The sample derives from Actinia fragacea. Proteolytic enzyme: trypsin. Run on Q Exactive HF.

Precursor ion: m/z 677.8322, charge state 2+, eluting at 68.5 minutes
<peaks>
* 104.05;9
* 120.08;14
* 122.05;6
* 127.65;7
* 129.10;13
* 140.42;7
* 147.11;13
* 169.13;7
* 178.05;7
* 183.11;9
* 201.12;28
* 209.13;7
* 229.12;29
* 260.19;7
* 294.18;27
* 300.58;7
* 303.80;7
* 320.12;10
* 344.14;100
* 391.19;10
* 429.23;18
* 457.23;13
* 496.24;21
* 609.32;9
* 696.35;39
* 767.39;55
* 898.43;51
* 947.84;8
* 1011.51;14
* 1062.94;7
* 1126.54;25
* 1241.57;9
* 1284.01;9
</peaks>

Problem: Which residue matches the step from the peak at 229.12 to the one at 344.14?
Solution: The gap amounts to 115.02; the matching residue is aspartate (D) at residue mass 115.03.

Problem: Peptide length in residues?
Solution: 12 residues in total.

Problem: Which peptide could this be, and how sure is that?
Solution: LDDLMASLSDFK [99%]

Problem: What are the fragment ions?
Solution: 104.05 immonium M; 120.08 immonium F; 129.10 y1-18; 147.11 y1; 201.12 a2; 229.12 b2; 294.18 y2; 344.14 b3; 391.19 y3-18; 429.23 a4; 457.23 b4; 496.24 y4; 609.32 y5; 696.35 y6; 767.39 y7; 898.43 y8; 1011.51 y9; 1126.54 y10; 1241.57 y11

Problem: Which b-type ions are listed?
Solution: b2, b3 and b4.